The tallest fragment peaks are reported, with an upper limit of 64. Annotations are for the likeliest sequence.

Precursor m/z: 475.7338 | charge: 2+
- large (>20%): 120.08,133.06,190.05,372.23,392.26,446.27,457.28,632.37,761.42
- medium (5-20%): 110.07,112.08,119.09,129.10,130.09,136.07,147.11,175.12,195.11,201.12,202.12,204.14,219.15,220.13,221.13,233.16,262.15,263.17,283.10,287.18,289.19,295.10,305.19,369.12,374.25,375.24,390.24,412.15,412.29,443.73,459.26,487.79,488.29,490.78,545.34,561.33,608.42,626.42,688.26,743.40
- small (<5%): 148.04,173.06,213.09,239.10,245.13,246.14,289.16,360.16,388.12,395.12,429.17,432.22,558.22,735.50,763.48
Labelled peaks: 175.12 y1 +R, 262.15 y2 +S, 375.24 y3 +L, 446.27 y4 +A, 545.34 y5 +V, 632.37 y6 +S, 761.42 y7 +E, 190.05 b1 +(+42.01)-M(+15.99), 245.13 y2-NH3, 743.40 y7-H2O, 388.12 b3-H2O, 558.22 b5-H2O
Top hit: (+42.01)-M(+15.99)ESVALSR, high, 99%
PTMs: acetylation on the N-terminus and oxidation on M1
Molecular formula: C38H67N11O15S
Matched intensity: 28%
Cleavages seen: 7 of 7
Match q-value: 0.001
Residues whose order the peaks leave open: none

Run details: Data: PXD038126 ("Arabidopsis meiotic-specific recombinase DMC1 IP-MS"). The sample under study is from Arabidopsis thaliana. Sample conditions: treatment: anti-FLAG immunoprecipitation. The proteins underwent trypsin digestion. Instrument: Orbitrap Fusion Lumos (fragmentation by HCD).